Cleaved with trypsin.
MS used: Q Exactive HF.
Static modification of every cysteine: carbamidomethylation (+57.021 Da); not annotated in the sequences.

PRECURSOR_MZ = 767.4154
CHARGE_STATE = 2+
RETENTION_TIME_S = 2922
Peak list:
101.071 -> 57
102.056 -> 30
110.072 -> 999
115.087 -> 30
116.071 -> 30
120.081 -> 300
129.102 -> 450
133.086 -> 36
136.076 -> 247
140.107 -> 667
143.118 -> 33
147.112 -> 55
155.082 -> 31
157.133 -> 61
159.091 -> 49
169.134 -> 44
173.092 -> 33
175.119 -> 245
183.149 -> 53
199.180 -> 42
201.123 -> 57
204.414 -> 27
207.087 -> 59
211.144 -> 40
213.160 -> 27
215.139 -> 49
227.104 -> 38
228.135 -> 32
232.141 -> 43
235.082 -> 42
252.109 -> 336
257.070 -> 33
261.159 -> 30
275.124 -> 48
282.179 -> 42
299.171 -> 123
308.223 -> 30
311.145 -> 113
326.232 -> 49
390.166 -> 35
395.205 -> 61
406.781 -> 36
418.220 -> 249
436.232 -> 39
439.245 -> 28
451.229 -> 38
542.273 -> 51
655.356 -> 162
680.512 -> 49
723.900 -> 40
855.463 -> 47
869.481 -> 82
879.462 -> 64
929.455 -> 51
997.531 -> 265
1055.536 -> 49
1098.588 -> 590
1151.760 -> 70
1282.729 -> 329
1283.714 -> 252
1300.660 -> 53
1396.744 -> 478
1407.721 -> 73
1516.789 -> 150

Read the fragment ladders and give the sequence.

Precursor at m/z 767.4154 and 2+, hence neutral mass 1532.816 Da.

y series, read from the C-terminus, beginning at water plus a proton (19.018):
y1 175.119: +156.101 = R
y2 232.141: +57.022 = G
y3 395.205: +163.064 = Y
y4 542.273: +147.068 = F
y5 655.356: +113.083 = L/I
y7 869.481: +214.125 = a mass that would fit L/I + T
y8 997.531: +128.050 = Q
y9 1098.588: +101.057 = T
y ion 1282.729: +184.141 = a mass that would fit A + L/I
What is left from the last y ion to MH+: 251.09 = a mass that would fit H + N

b ladder from the N-terminus, baseline proton = 1.007:
b2 252.109: +251.102 = a mass that would fit H + N
b ion 436.232: +184.123 = a mass that would fit A + L/I
b ion 879.462: +443.230 = an unresolved gap

Reading, N- to C-terminus: {251.102}{184.123}TQ{214.125}LFYGR (unresolved stretches are given as masses). Leu and Ile weigh the same, so both are written L.

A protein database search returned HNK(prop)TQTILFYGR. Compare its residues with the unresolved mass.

Gap 251.102 -> HN (251.102)
Gap 184.123 -> K(prop) (184.121)
Gap 214.125 -> TI (214.132)
The whole peptide comes to 1532.810 Da, against 1532.816 measured.

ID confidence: probable
Fragment matches:
175.119 → y1
232.141 → y2
395.205 → y3
542.273 → y4
655.356 → y5
869.481 → y7
997.531 → y8
1098.588 → y9
1282.729 → y10
1396.744 → y11
252.109 → b2
436.232 → b3
879.462 → b7
235.082 → b2-17
418.220 → b3-18
215.139 → int(TI)
261.159 → int(LF)
299.171 → int(NK(prop))
101.071 → Q immonium
110.072 → H immonium
120.081 → F immonium
136.076 → Y immonium